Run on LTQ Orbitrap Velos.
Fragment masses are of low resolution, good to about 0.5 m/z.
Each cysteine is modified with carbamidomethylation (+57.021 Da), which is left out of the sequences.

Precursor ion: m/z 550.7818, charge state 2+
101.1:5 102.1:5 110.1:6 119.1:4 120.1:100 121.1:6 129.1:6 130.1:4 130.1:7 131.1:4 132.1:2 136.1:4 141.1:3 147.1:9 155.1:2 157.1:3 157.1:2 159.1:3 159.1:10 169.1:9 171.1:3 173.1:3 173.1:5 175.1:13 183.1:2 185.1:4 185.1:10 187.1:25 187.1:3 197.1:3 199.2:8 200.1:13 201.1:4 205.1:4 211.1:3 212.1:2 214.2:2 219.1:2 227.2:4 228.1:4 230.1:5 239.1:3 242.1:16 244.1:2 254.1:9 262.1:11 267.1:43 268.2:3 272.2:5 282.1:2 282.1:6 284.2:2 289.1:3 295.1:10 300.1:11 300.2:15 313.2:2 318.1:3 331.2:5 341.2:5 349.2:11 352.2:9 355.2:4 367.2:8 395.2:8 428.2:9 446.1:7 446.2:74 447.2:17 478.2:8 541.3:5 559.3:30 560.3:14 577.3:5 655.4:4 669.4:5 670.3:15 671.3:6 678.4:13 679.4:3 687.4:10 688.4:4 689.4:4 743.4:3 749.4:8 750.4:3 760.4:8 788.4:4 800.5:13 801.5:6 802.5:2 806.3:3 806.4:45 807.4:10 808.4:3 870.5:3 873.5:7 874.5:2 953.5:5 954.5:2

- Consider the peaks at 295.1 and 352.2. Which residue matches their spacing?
  Observed 57.1, residue mass 57.0, matched to glycine (G).

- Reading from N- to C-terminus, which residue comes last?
  That is leucine or isoleucine (L/I).

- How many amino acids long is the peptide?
  Length: 10 residues.

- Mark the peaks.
  806.4 is y8, 267.1 is a2, 300.2 is y3, 800.5 is b8-98, 678.4 is y6, 807.4 is y8 iso1, 185.1 is y2-18, 295.1 is b2, 428.2 is y4, 352.2 is b3, 254.1 is b3-98, 395.2 is a4, 749.4 is y7, 282.1 is y3-18, 110.1 is Imm-H, 541.3 is y5, 655.4 is b6-18, 197.1 is b2-98, 679.4 is y6 iso1, 750.4 is y7 iso1, 132.1 is y1

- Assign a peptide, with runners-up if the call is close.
  T(+79.97)IGAHIQPAL
Confidence in the match: 0.99

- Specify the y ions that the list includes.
  y1, y3, y4, y5, y6, y7 and y8.

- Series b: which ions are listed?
  b2 and b3.

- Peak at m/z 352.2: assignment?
  The m/z 352.2 peak is b3, meaning the first 3 residues (TIG), charge 1+.